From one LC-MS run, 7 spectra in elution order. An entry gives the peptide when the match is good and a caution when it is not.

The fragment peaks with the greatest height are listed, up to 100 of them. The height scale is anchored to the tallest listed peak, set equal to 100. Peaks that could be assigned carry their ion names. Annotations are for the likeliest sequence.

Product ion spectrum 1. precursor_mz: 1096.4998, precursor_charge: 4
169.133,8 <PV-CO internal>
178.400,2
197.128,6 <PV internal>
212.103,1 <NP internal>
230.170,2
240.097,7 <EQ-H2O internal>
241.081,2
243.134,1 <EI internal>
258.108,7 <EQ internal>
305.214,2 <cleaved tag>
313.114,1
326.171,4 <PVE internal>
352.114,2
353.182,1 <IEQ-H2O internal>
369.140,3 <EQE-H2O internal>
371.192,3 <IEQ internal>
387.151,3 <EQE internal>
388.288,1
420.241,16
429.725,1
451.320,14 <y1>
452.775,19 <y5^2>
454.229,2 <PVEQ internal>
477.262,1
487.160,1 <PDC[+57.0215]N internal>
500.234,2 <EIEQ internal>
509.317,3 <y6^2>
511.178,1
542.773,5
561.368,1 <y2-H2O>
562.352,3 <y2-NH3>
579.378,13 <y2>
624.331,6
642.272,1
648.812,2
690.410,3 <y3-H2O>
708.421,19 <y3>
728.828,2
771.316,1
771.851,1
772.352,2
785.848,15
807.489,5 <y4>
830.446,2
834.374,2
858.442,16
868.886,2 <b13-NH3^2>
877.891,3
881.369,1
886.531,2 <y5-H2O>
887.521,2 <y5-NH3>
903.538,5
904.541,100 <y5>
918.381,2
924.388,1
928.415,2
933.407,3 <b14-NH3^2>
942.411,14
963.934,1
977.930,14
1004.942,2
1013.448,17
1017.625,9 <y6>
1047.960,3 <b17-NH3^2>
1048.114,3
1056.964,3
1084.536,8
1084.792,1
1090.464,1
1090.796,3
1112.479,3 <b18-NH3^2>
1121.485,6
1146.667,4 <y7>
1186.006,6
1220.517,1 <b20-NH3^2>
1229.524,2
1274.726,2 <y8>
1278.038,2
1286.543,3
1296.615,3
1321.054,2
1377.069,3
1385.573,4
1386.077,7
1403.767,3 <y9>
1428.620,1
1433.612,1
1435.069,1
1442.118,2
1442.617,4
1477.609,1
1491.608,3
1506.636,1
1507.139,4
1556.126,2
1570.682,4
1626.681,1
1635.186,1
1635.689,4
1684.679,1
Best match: [+304.2071]-NGFPHPEPDC[+57.0215]NPSEAASEESNS[+79.9663]EIEQEIPVEQK[+304.2071]
How sure: 25%
Close rivals: [+304.2071]-NGFPHPEPDC[+57.0215]NPSEAASEES[+79.9663]NSEIEQEIPVEQK[+304.2071] (25%); [+304.2071]-NGFPHPEPDC[+57.0215]NPSEAAS[+79.9663]EESNSEIEQEIPVEQK[+304.2071] (25%); [+304.2071]-NGFPHPEPDC[+57.0215]NPS[+79.9663]EAASEESNSEIEQEIPVEQK[+304.2071] (15%)

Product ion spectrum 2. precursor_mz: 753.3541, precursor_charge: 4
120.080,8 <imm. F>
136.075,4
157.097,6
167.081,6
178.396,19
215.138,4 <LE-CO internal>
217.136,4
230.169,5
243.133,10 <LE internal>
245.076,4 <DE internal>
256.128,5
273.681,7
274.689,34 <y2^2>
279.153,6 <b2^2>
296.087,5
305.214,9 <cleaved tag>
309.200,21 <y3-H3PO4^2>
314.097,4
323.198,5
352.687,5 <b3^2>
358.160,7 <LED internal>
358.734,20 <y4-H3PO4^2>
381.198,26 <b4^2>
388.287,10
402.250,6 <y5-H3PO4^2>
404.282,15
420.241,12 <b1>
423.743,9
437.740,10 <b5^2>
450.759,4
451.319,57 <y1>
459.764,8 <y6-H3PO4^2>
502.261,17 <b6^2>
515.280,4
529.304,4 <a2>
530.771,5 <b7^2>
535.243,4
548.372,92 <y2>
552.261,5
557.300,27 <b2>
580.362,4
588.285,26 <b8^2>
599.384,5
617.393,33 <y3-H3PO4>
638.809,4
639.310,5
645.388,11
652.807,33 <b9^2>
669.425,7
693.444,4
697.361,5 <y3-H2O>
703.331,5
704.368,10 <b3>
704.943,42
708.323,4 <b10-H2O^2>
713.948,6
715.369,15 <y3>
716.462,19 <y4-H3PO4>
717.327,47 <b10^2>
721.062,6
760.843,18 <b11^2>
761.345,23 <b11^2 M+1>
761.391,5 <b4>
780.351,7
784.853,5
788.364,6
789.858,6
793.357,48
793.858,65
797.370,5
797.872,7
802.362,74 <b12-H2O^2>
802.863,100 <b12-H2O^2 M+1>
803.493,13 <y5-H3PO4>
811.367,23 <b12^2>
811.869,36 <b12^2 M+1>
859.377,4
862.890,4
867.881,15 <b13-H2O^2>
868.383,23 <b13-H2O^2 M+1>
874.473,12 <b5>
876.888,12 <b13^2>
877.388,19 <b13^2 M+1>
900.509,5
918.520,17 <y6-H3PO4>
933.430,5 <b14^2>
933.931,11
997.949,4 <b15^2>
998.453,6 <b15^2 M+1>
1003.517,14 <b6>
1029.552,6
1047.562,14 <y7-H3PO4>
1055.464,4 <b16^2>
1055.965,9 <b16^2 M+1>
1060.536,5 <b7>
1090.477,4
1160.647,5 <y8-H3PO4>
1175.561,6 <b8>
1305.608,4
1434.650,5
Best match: [+304.2071]-DHFGLEGDEESTMLEDSVS[+79.9663]PK[+304.2071]
How sure: 99%
PTMs: a TMTpro tag on the N-terminus, phosphorylation on S19 and a TMTpro tag on K21
Error: +2.0 ppm
Share of listed intensity explained: 72%
Bond coverage: 19 of 20
Order not fixed by the main ion series: S17-V18

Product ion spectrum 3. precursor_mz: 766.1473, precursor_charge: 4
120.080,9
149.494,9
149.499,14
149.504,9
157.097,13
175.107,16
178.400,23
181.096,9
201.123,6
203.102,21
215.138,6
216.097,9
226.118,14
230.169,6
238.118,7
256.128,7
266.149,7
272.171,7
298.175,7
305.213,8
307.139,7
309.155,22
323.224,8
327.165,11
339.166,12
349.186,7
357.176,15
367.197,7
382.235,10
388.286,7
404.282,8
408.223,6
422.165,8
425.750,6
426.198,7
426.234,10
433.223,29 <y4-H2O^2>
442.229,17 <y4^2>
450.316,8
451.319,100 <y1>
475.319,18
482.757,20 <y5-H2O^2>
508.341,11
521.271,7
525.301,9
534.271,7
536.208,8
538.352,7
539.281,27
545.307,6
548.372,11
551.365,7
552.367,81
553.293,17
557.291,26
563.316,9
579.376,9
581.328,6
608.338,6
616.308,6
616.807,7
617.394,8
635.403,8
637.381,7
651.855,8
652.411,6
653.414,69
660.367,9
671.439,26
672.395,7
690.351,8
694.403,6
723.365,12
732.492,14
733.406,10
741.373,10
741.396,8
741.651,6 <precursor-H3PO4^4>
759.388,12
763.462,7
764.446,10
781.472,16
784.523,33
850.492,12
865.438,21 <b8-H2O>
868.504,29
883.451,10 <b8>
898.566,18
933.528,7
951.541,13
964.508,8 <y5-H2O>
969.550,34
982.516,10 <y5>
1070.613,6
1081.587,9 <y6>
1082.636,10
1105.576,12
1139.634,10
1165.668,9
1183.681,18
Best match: [+42.0106]-ALIMEPVSK[+304.2071]WS[+79.9663]PSQVVDWMK[+304.2071]
How sure: 50%
Close rivals: [+42.0106]-ALIMEPVS[+79.9663]K[+304.2071]WSPSQVVDWMK[+304.2071] (35%); [+42.0106]-ALIMEPVSK[+304.2071]WSPS[+79.9663]QVVDWMK[+304.2071] (5%)

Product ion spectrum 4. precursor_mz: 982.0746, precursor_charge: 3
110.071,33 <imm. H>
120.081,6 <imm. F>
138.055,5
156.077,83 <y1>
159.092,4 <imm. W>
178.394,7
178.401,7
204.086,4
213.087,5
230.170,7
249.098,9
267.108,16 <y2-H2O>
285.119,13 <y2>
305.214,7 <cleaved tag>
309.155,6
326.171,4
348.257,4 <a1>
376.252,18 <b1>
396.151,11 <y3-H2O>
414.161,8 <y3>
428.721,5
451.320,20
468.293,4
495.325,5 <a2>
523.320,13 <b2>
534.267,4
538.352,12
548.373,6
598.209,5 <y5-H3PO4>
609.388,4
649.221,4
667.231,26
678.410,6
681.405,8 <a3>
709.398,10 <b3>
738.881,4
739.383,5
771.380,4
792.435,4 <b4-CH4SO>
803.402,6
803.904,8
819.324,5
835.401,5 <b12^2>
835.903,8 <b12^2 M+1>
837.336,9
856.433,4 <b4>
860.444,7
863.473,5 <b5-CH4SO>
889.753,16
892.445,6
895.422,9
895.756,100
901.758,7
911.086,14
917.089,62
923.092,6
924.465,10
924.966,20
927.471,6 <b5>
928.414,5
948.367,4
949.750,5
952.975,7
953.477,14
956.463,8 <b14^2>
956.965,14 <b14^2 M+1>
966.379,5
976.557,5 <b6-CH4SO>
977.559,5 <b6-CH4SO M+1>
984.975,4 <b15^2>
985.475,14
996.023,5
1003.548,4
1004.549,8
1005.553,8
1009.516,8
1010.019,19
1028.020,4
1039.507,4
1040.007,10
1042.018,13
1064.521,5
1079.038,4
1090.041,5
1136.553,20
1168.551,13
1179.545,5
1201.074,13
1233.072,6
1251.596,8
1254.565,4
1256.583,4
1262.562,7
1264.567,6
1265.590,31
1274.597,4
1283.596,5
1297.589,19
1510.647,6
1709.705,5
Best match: [+304.2071]-AFWM[+15.9949]AIGGDRDEIEGLS[+79.9663]S[+79.9663]DEEH
How sure: 99%
PTMs: a TMTpro tag on the N-terminus, oxidation on M4, phosphorylation on S17 and phosphorylation on S18
Error: +0.8 ppm
Share of listed intensity explained: 29%
Bond coverage: 11 of 21
Order not fixed by the main ion series: I6-E12, I13-E14, L16-D19

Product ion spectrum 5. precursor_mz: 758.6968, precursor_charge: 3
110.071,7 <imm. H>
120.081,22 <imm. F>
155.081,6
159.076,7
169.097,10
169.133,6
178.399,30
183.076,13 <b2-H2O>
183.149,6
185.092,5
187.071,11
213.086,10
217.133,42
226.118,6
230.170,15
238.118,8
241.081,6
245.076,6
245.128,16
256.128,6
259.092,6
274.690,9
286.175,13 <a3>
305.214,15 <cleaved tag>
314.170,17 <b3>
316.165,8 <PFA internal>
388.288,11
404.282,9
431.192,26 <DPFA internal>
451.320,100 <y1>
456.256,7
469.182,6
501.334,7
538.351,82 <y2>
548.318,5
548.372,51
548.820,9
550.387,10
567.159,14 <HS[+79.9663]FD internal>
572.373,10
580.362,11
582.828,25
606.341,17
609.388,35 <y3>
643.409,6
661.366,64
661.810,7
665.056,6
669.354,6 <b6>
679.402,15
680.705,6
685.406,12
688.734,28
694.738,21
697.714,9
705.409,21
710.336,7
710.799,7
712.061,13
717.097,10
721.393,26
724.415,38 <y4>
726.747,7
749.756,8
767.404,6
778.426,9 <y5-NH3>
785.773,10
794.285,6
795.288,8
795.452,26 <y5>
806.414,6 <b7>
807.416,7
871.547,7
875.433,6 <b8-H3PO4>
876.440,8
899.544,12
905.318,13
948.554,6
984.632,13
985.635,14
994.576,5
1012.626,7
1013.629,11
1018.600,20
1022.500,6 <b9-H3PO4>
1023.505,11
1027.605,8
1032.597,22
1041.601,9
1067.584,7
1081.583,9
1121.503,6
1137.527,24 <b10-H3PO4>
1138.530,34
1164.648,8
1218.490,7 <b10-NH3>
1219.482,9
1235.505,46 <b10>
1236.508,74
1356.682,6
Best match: [+42.0106]-SAIQNLHS[+79.9663]FDPFADASK[+304.2071]
How sure: 99%
PTMs: acetylation on the N-terminus, phosphorylation on S8 and a TMTpro tag on K17
Error: -0.2 ppm
Share of listed intensity explained: 34%
Bond coverage: 9 of 16
Order not fixed by the main ion series: S1-I3, Q4-L6, S8-D10, P11-F12

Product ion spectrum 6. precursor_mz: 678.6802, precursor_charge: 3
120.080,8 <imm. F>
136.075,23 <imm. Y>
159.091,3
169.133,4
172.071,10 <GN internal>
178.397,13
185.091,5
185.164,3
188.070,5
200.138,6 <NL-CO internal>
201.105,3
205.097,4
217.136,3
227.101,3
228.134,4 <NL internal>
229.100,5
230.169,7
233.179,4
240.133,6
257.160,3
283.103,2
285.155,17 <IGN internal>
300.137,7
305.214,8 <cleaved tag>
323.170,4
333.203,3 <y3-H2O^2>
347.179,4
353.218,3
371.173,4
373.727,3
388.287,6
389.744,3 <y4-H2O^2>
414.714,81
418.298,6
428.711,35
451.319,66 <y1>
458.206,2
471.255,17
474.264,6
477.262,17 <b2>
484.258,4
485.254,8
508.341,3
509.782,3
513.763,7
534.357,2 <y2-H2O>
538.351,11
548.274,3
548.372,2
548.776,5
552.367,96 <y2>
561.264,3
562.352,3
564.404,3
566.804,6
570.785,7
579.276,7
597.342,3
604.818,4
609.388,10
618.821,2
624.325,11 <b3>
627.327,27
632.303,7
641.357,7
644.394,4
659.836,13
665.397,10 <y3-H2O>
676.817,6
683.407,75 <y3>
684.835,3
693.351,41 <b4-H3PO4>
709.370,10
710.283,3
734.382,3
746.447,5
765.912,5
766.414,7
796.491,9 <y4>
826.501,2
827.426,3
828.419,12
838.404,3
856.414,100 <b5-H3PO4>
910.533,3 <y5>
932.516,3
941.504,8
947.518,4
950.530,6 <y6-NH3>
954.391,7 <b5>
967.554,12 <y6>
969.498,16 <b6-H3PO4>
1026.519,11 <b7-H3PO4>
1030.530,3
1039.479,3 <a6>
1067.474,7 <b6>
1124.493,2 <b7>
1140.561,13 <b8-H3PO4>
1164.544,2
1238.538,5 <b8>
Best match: [+304.2071]-GDFS[+79.9663]YIGNLMTK[+304.2071]
How sure: 99%
PTMs: a TMTpro tag on the N-terminus, phosphorylation on S4 and a TMTpro tag on K12
Error: -0.1 ppm
Share of listed intensity explained: 55%
Bond coverage: 9 of 11
Order not fixed by the main ion series: G1-D2, S4-Y5

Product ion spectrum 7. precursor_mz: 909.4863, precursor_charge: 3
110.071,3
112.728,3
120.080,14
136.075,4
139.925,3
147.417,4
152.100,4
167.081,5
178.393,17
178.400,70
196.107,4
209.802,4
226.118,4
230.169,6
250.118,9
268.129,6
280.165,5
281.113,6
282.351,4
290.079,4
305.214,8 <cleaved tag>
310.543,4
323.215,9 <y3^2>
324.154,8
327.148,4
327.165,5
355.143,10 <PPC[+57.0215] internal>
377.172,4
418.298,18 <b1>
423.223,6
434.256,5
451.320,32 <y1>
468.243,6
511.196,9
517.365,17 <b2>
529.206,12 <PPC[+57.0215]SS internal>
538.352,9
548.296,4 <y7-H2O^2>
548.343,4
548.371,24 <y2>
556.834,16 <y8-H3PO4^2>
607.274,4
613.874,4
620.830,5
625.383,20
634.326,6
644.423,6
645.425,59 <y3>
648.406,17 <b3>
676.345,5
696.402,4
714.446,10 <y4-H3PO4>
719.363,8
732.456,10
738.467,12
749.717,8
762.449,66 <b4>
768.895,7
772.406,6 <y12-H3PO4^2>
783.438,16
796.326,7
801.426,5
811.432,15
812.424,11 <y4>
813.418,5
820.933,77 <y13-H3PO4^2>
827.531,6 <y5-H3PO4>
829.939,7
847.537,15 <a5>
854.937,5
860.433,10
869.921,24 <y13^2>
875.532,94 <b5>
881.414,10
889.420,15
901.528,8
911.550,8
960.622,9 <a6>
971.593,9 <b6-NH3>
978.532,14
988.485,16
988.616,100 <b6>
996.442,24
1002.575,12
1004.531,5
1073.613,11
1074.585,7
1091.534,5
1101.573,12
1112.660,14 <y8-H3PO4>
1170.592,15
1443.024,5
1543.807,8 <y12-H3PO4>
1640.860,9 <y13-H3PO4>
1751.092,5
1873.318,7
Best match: [+304.2071]-LVMNLLPPC[+57.0215]SSPSTIS[+79.9663]PPK[+304.2071]
How sure: 90%
Close rivals: [+304.2071]-LVMNLLPPC[+57.0215]SSPS[+79.9663]TISPPK[+304.2071] (5%)
PTMs: a TMTpro tag on the N-terminus, carbamidomethylation on C9, phosphorylation on S16 and a TMTpro tag on K19
Error: -2.7 ppm
Share of listed intensity explained: 54%
Bond coverage: 10 of 18
Order not fixed by the main ion series: P7-I15

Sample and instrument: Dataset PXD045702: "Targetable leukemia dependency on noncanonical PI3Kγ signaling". Material from Homo sapiens was analysed. Digestion was done with trypsin. The instrument was Orbitrap Fusion Lumos, and the fragmentation method was HCD.